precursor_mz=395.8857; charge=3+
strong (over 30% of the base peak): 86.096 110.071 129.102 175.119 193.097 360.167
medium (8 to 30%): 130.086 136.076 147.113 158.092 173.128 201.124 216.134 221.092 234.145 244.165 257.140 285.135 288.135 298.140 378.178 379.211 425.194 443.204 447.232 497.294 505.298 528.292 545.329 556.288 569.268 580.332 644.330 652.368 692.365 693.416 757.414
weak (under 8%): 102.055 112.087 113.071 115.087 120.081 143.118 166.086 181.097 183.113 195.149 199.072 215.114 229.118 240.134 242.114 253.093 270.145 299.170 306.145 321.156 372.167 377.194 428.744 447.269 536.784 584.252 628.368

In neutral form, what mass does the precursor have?
The neutral mass is 1184.635 Da, from (m/z − 1.00728) × 3.

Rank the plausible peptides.
IDTVIM[Oxidation]GHKR (confidence 0.99)

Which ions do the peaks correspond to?
86.10,immonium L/I
110.07,immonium H
112.09,immonium R-NH3
158.09,y1-NH3
175.12,y1
201.12,a2
229.12,b2
379.21,y6^2
428.74,y7^2
497.29,y4
536.78,y9^2
580.33,y5-CH4SO
644.33,y5
693.42,y6-CH4SO
757.41,y6

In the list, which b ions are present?
b2.

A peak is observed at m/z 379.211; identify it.
m/z 379.211: y6^2, the last 6 residues (IMGHKR), charge 2+.